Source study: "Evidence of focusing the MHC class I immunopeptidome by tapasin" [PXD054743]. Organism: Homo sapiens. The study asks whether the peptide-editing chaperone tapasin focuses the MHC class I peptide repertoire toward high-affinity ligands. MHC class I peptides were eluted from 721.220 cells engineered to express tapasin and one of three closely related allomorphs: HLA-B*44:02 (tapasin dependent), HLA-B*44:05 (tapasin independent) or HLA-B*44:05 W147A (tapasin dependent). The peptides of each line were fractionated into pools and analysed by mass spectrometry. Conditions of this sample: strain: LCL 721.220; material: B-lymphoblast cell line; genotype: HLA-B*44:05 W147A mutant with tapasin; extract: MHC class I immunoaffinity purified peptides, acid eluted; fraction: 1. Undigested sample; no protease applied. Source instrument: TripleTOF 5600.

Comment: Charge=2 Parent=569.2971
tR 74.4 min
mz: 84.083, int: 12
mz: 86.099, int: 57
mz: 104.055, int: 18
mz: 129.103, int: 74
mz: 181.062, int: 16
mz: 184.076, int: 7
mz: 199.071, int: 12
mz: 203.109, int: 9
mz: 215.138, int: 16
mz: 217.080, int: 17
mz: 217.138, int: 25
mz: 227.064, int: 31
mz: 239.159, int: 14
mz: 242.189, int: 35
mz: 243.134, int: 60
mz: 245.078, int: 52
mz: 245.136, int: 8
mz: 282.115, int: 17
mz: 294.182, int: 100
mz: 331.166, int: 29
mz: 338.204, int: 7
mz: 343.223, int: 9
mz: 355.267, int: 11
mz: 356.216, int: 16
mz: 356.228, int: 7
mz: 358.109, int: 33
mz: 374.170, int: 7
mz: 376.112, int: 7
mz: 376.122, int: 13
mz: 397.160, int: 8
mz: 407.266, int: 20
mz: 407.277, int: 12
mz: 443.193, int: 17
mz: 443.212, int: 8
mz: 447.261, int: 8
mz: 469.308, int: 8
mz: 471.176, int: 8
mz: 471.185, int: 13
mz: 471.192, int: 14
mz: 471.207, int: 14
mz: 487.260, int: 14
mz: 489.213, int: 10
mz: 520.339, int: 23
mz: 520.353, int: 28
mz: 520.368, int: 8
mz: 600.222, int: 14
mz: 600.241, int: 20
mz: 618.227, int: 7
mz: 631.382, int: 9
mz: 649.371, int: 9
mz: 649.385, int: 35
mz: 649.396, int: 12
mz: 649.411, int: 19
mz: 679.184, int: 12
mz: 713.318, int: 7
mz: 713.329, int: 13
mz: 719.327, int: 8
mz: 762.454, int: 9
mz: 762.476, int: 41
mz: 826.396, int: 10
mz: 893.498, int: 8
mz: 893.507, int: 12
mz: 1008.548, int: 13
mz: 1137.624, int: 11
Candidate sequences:
1. EDMLELLKF, 0.99
PTMs: none
Share of listed intensity explained: 53%
Bonds covered: 7 of 8
Protein match: General transcription factor IIE subunit 1 (GTF2E1, P29083)
Species: Homo sapiens
Precursor neutral mass: 1136.580 Da
Order not shown by the fragments: K8-F9
Identified fragments:
mz: 84.083, int: 12 <?>
mz: 86.099, int: 57 <imm. L/I>
mz: 104.055, int: 18 <imm. M>
mz: 129.103, int: 74 <?>
mz: 181.062, int: 16 <?>
mz: 184.076, int: 7 <?>
mz: 199.071, int: 12 <?>
mz: 203.109, int: 9 <?>
mz: 215.138, int: 16 <int. LE-CO>
mz: 217.080, int: 17 <a2>
mz: 217.138, int: 25 <?>
mz: 227.064, int: 31 <b2-H2O>
mz: 239.159, int: 14 <?>
mz: 242.189, int: 35 <int. LK>
mz: 243.134, int: 60 <int. LE>
mz: 245.078, int: 52 <b2>
mz: 245.136, int: 8 <?>
mz: 282.115, int: 17 <?>
mz: 294.182, int: 100 <y2>
mz: 331.166, int: 29 <?>
mz: 338.204, int: 7 <?>
mz: 343.223, int: 9 <?>
mz: 355.267, int: 11 <?>
mz: 356.216, int: 16 <?>
mz: 356.228, int: 7 <?>
mz: 358.109, int: 33 <b3-H2O>
mz: 374.170, int: 7 <?>
mz: 376.112, int: 7 <?>
mz: 376.122, int: 13 <b3>
mz: 397.160, int: 8 <?>
mz: 407.266, int: 20 <y3>
mz: 407.277, int: 12 <?>
mz: 443.193, int: 17 <?>
mz: 443.212, int: 8 <?>
mz: 447.261, int: 8 <y7^2>
mz: 469.308, int: 8 <?>
mz: 471.176, int: 8 <?>
mz: 471.185, int: 13 <?>
mz: 471.192, int: 14 <b4-H2O>
mz: 471.207, int: 14 <?>
mz: 487.260, int: 14 <int. MLEL>
mz: 489.213, int: 10 <?>
mz: 520.339, int: 23 <?>
mz: 520.353, int: 28 <y4>
mz: 520.368, int: 8 <?>
mz: 600.222, int: 14 <?>
mz: 600.241, int: 20 <b5-H2O>
mz: 618.227, int: 7 <?>
mz: 631.382, int: 9 <y5-H2O>
mz: 649.371, int: 9 <?>
mz: 649.385, int: 35 <?>
mz: 649.396, int: 12 <y5>
mz: 649.411, int: 19 <?>
mz: 679.184, int: 12 <?>
mz: 713.318, int: 7 <b6-H2O>
mz: 713.329, int: 13 <?>
mz: 719.327, int: 8 <?>
mz: 762.454, int: 9 <?>
mz: 762.476, int: 41 <y6>
mz: 826.396, int: 10 <b7-H2O>
mz: 893.498, int: 8 <?>
mz: 893.507, int: 12 <y7>
mz: 1008.548, int: 13 <y8>
mz: 1137.624, int: 11 <?>